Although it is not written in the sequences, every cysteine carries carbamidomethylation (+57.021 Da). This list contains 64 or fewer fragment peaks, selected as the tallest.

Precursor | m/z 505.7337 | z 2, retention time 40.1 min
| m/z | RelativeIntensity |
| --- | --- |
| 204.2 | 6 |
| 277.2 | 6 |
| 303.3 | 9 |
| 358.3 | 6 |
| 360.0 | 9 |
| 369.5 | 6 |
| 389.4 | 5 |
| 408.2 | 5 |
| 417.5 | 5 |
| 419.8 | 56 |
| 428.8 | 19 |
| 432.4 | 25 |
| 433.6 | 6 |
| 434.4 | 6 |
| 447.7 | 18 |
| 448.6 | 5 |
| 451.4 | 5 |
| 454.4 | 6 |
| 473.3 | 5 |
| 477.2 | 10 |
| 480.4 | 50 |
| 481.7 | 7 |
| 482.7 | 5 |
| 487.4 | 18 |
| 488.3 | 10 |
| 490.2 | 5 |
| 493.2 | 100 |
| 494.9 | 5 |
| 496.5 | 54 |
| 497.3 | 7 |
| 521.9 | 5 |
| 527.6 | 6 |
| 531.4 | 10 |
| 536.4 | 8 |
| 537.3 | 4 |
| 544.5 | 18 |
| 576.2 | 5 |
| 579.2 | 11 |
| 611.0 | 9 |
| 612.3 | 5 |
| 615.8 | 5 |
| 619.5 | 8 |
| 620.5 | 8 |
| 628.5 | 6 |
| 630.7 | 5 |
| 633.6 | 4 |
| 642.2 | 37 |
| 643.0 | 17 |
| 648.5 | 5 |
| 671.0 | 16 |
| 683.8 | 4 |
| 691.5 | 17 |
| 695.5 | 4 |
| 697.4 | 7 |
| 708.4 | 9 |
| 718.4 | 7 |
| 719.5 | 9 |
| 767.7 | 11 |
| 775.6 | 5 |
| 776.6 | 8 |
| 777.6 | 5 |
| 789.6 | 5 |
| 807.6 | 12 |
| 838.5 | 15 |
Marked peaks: 204.2 y2 | 303.3 y3 | 432.4 y4 | 531.4 y5 | 691.5 y6 | 838.5 y7 | 419.8 y7^2+ | 477.2 y8^2+ | 480.4 b4 | 579.2 b5 | 708.4 b6 | 496.5 precursor-18^2+
Rank 1: GDFCVEVGK [very strong, 99%]
PTMs: only the fixed ones | Elemental formula: C43H67N11O15S | Monoisotopic mass: 1009.4539 Da | Precursor error: -1.0 ppm | Intensity explained: 34% | Cleavages seen: 7 of 8 | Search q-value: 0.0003 | Protein: Nucleoside diphosphate kinase (Ndk3, Q9JIK8) | Protein positions: 121-129 | Organism: Mus musculus | Measured neutral mass: 1009.453 Da | Residues whose order the peaks leave open: G8-K9

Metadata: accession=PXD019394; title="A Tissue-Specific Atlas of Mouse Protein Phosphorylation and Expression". Species: Mus musculus. Recorded for this sample: run type: fraction series; material: brain; extract: whole proteome, in-gel tryptic digest; fraction: 11. The protease used was trypsin. Run on LTQ Orbitrap, fragmented with CID. Fragment m/z values are accurate only to about 0.5.